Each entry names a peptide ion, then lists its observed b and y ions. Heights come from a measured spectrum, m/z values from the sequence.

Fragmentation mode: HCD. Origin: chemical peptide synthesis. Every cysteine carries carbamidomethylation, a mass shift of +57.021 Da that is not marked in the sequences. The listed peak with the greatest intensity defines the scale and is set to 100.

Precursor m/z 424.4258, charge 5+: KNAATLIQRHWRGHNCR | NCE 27
175.119 10 y1
243.145 2 b2
314.182 11 b3
335.150 1 y2
385.219 10 b4
400.191 1 y6^2
426.876 2 y9^3
449.193 2 y3
469.562 40 y10^3
486.267 12 b5
493.230 4 y7^2
507.257 100 y11^3
544.952 62 y12^3
561.760 3 y8^2
578.634 58 y13^3
599.351 4 b6
602.313 17 y14^3
625.992 4 y15^3

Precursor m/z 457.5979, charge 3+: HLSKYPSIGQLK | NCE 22
147.113 8 y1
251.150 26 b2
260.197 2 y2
315.174 31 b5^2
338.182 2 b3
363.700 14 b6^2
371.727 100 y7^2
407.216 12 b7^2
445.277 18 y4
453.258 20 y8^2
463.758 8 b8^2
466.277 15 b4
556.298 28 b10^2
558.361 14 y5
560.822 29 y10^2
612.840 12 b11^2
617.364 26 y11^2
629.341 21 b5
645.393 21 y6
742.446 42 y7
905.509 7 y8

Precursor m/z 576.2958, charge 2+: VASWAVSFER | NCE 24
171.113 43 b2
175.119 4 y1
258.145 19 b3
304.162 3 y2
444.224 10 b4
447.727 9 y7^2
451.230 11 y3
491.243 20 y8^2
515.261 15 b5
526.762 2 y9^2
538.262 57 y4
614.330 5 b6
637.330 64 y5
708.367 100 y6
894.447 29 y7
981.479 63 y8
1052.516 14 y9

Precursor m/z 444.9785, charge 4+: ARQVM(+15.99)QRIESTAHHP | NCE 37
116.071 100 y1
178.606 4 b3^2
195.598 7 y3^2
228.146 34 b2
231.116 6 y4^2
253.130 44 y2
281.640 4 y5^2
296.161 3 b7^3
301.658 4 b5^2
356.204 58 b3
390.188 19 y3
443.737 45 b7^2
455.272 36 b4
461.226 15 y4
500.279 12 b8^2
564.801 51 b9^2
602.308 8 b5
608.317 20 b10^2
658.841 10 b11^2
694.359 9 b12^2
762.889 8 b13^2

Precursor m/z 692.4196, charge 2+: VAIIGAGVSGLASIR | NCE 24
171.113 13 b2
175.119 3 y1
284.197 65 b3
288.203 2 y2
375.235 9 y3
397.281 18 b4
446.272 8 y4
454.302 9 b5
494.283 2 y11^2
525.340 14 b6
550.825 31 y12^2
559.356 3 y5
582.361 10 b7
607.367 15 y13^2
616.378 23 y6
642.885 2 y14^2
681.429 13 b8
703.410 53 y7
768.461 5 b9
802.478 15 y8
825.483 1 b10
859.500 58 y9
930.537 25 y10
938.567 2 b11
987.558 100 y11
1009.604 2 b12
1100.642 29 y12
1213.726 3 y13

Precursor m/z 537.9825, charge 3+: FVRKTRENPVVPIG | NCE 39
189.123 4 y2
286.176 18 y3
394.748 2 b6^2
403.245 2 b3
459.269 4 b7^2
516.291 37 b8^2
564.817 26 b9^2
605.351 2 y11^2
614.352 100 b10^2
663.886 84 b11^2

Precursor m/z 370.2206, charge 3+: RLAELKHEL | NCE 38
132.102 50 y1
270.192 90 b2
341.230 100 b3
398.203 47 y3
470.272 96 b4
526.298 15 y4
583.356 35 b5
711.451 51 b6

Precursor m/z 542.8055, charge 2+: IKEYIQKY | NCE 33
182.081 57 y1
242.186 37 b2
310.176 89 y2
371.229 30 b3
422.216 8 y6^2
438.235 32 y3
486.263 86 y7^2
534.292 38 b4
551.319 24 y4
647.376 15 b5
714.382 42 y5
775.435 18 b6
843.425 100 y6
903.530 5 b7
971.520 36 y7